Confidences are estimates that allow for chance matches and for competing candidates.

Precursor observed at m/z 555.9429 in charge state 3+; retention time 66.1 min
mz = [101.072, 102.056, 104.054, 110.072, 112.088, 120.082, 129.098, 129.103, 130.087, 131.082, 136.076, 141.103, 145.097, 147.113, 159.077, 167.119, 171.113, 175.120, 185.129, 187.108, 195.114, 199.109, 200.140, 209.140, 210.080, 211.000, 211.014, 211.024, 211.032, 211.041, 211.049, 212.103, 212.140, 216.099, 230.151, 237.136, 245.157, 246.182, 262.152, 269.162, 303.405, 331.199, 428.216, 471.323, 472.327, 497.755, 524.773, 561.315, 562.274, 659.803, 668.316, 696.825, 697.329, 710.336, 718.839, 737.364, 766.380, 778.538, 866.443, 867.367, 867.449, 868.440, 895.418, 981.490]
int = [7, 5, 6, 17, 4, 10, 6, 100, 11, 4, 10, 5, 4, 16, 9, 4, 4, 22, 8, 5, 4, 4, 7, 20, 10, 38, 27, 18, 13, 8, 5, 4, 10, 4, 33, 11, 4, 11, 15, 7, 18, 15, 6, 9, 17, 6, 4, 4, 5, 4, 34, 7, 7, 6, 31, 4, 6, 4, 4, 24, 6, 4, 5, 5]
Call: TKTPDEIREEYER
Conf.: probable
Modifications: none; Calculated mass: 1664.8006 Da; Matched intensity: 24%; Backbone bonds with an ion: 5 of 12; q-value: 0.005; Protein: LD27406p (Dmel\CG8531, Q7K0W1); Order not shown by the fragments: T1-K2, P4-D5, I7-E12
Marked peaks:
- 102.056: imm. E
- 112.088: imm. R-NH3
- 136.076: imm. Y
- 175.120: y1
- 212.140: b2-H2O
- 230.151: b2
- 331.199: b3
- 497.755: y7^2+
- 562.274: y8^2+
- 659.803: y10-NH3^2+
- 668.316: y10^2+
- 718.839: y11^2+

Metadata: The biological source of the sample is Drosophila melanogaster. Protein digestion was performed with trypsin. The method of fragmentation was HCD.